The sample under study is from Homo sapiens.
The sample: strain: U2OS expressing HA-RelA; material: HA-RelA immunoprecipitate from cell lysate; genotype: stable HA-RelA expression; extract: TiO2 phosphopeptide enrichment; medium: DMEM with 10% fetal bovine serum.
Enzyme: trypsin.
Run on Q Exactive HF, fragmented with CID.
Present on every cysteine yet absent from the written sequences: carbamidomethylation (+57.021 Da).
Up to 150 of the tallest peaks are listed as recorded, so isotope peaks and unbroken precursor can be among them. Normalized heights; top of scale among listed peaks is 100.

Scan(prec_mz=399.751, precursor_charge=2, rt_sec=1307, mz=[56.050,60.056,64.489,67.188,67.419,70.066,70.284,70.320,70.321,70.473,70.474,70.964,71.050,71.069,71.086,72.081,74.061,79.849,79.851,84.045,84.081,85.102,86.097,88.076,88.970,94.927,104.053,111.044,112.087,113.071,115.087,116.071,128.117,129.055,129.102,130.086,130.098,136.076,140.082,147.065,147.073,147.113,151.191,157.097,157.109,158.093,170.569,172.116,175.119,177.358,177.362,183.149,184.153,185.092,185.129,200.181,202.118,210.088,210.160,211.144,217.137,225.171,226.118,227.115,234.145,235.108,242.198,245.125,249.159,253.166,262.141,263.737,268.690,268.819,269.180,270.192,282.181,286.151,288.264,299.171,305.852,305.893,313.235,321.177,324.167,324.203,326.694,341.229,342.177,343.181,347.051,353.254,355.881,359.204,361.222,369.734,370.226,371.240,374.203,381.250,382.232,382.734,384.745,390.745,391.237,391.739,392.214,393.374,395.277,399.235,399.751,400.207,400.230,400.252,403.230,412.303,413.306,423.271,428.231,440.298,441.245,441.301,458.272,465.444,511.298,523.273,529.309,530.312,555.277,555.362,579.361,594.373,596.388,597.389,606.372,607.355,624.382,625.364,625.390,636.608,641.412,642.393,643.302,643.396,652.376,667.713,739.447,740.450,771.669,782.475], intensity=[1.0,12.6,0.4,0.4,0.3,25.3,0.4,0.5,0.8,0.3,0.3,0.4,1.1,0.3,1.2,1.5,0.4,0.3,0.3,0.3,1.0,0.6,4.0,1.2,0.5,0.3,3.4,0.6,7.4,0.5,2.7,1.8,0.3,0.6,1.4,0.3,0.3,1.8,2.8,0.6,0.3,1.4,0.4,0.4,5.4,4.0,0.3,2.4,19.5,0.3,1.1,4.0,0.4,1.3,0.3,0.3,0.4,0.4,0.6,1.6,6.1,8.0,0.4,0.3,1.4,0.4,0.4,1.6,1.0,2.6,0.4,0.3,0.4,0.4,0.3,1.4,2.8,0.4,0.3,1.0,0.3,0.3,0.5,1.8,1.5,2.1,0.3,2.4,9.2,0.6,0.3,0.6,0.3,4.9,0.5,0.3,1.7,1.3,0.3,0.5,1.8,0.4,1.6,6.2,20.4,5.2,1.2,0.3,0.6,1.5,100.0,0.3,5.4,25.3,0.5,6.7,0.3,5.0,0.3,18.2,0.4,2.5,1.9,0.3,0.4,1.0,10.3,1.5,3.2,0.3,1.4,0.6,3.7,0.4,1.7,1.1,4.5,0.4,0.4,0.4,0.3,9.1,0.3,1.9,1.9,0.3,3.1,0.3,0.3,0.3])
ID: RIAVPSR 0.99
Molecular formula: C34H63N13O9
Monoisotopic mass: 797.4872 Da
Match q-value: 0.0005
Residues the ladder does not order: none
Annotation: 70.07 immonium P, 72.08 immonium V, 86.10 immonium L/I, 112.09 immonium R-NH3, 157.10 int PS-CO, 157.11 y1-H2O, 158.09 y1-NH3, 175.12 y1, 185.09 int PS, 185.13 int IA, 242.20 a2, 245.13 y2-NH3, 253.17 b2-NH3, 269.18 b5^2+, 270.19 b2, 313.24 a3, 324.20 b3-NH3, 341.23 b3, 342.18 y3-NH3, 343.18 y3-NH3 iso1, 359.20 y3, 381.25 int IAVP, 390.75 prec-H2O^2+, 391.24 prec-NH3^2+, 391.74 prec-NH3^2+ iso1, 399.75 prec^2+, 400.25 prec^2+ iso1, 412.30 a4, 413.31 a4 iso1, 423.27 b4-NH3, 440.30 b4, 441.25 y4-NH3, 441.30 b4 iso1, 458.27 y4, 511.30 y5-H2O, 529.31 y5, 530.31 y5 iso1, 596.39 a6, 597.39 a6 iso1, 606.37 b6-H2O, 607.36 b6-NH3, 624.38 b6, 625.36 y6-NH3, 625.39 b6 iso1, 642.39 y6, 643.40 y6 iso1